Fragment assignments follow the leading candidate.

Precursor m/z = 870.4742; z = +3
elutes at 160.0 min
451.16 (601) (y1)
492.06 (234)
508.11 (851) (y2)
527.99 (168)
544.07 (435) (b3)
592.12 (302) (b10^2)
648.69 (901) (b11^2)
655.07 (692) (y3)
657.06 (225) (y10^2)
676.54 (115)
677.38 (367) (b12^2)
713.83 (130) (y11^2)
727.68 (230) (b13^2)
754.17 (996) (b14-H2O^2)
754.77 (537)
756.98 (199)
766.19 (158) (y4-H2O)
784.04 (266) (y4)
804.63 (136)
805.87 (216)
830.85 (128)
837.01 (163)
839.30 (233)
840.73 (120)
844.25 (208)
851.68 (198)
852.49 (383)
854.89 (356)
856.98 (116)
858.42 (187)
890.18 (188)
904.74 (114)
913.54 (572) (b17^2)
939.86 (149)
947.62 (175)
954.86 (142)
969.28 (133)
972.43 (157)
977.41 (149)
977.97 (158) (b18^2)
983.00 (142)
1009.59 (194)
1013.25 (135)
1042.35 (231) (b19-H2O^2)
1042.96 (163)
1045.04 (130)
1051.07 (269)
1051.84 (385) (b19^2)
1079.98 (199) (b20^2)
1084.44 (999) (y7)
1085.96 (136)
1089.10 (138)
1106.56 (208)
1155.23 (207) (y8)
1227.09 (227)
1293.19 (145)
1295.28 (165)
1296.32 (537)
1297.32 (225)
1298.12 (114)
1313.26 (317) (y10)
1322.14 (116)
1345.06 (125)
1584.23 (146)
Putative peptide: (+304.21)-APAPGTLAAEIGTANDAEFGK(+304.21)
How sure: fairly high
PTMs: a TMTpro tag on the N-terminus and a TMTpro tag on K21 | Calculated monoisotopic mass: 2608.3994 Da | Error: +0.5 ppm | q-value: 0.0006 | Protein match: Gp6.1 (6.1, B6V2N7) | Organism: Bacillus phage | Order taken from the database: A1-A3, P4-E10, N15-A17

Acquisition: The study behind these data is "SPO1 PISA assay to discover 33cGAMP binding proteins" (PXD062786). Organism(s): Bacillus phage SPO1. Sample details: material: phage-infected cell lysate; extract: soluble protein after heat treatment (PISA); multiplexed conditions: buffer control, 3′3′-cGAMP 200 µM, 3′3′-cGG 200 µM; heat gradient 48–58 °C. Digestion enzyme: trypsin. Acquisition: CID on Orbitrap Eclipse. Fragment m/z values are accurate only to about 0.5.